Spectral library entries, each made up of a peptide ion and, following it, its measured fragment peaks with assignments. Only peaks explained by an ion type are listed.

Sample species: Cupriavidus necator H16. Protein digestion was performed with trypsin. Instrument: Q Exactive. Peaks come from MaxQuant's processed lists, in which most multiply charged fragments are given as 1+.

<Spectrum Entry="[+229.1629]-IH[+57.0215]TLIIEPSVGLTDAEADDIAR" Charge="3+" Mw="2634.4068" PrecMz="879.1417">
<mass>167.083 175.120 185.093 230.171 343.256 359.242 474.269 509.342 537.337 620.375 638.386 660.334 723.475 733.460 751.470 836.560 860.413 864.554 975.438 977.638 1076.486 1106.681 1246.594 1529.746</mass>
<ab>0.094 0.184 0.092 0.291 0.101 0.195 0.201 0.101 0.396 0.267 0.690 0.132 0.283 0.244 1.000 0.116 0.258 0.910 0.139 0.310 0.226 0.453 0.323 0.173</ab>
<assignment>"int PS-H2O" "y1" "int PS" "tag ion" "b1" "y3" "y4" "a2" "b2" "b3-H2O" "b3" "y6" "a4" "b4-H2O" "b4" "a5" "y8" "b5" "y9" "b6" "y10" "b7" "y12" "y15"</assignment>
</Spectrum>
Assignment confidence: high